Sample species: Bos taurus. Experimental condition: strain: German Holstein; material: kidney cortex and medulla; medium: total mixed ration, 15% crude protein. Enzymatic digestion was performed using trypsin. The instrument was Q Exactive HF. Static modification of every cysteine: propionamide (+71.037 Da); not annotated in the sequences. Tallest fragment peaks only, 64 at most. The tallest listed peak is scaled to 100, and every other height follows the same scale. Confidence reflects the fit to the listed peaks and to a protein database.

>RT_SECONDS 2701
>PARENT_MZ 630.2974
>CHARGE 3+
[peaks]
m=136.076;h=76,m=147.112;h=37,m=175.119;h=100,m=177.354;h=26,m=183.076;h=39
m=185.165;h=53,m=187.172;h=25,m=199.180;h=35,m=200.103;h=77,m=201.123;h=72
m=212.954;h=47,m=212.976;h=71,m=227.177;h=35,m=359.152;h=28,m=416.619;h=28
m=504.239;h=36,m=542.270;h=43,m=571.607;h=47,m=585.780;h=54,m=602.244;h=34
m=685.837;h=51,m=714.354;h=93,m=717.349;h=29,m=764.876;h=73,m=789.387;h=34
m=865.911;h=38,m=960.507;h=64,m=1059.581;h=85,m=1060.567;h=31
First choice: ASSDTGSLSPPWEQDRR, 90%
Molecular formula: C78H121N25O30; Calculated monoisotopic mass: 1887.8711 Da; Explained intensity: 31%; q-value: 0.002; Neutral mass: 1887.870 Da; Residues whose order the peaks leave open: A1-S2, S3-D4, S7-L8, P10-R16
Ion assignments: 175.119 (y1), 542.270 (y8++), 585.780 (y9++), 685.837 (y11++), 714.354 (y12++), 764.876 (y13++), 865.911 (y15++)